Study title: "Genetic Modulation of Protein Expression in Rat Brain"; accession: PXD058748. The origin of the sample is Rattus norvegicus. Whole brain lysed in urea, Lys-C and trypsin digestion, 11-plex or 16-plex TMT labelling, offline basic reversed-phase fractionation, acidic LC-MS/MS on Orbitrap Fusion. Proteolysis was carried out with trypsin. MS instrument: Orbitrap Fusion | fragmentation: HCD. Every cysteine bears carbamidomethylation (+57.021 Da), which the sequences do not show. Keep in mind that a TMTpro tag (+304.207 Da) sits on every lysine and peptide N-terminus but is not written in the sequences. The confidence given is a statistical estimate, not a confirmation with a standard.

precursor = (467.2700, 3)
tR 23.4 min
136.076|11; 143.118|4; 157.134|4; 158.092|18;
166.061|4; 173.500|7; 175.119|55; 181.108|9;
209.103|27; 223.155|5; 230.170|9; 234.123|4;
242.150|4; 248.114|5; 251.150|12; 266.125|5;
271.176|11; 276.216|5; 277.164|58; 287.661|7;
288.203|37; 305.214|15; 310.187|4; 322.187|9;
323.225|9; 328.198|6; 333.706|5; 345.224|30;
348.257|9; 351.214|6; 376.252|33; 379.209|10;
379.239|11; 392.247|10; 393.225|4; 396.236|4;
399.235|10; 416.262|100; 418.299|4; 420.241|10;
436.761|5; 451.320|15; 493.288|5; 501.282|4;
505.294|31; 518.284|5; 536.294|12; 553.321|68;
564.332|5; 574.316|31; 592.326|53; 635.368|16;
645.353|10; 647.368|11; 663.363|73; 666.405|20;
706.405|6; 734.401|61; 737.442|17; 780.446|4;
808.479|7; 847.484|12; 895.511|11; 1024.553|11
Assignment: AESAALHAGLR (99%)
Theoretical neutral mass: 1398.7904 Da | Precursor mass error: -1.6 ppm | Matched intensity: 85% | Protein: Transforming, acidic coiled-coil containing protein 1 (Tacc1, A0ABK0LGK2) | Location: 745-755 | Species: Rattus norvegicus
Matched peaks: 158.092: y1-NH3; 175.119: y1; 181.108: HA-CO internal; 209.103: HA internal; 223.155: LH-CO internal; 242.150: AGL internal; 251.150: LH internal; 266.125: HAG internal; 271.176: y2-NH3; 277.164: y5^2+; 288.203: y2; 305.214: cleaved tag; 322.187: ALH internal; 328.198: y3-NH3; 333.706: y6^2+; 345.224: y3; 348.257: a1; 376.252: b1; 379.209: LHAG internal; 393.225: AALH internal; 399.235: y4-NH3; 416.262: y4; 505.294: b2; 536.294: y5-NH3; 553.321: y5; 564.332: a3; 574.316: b3-H2O; 592.326: b3; 635.368: a4; 645.353: b4-H2O; 663.363: b4; 666.405: y6; 706.405: a5; 734.401: b5; 737.442: y7; 808.479: y8; 847.484: b6; 895.511: y9; 1024.553: y10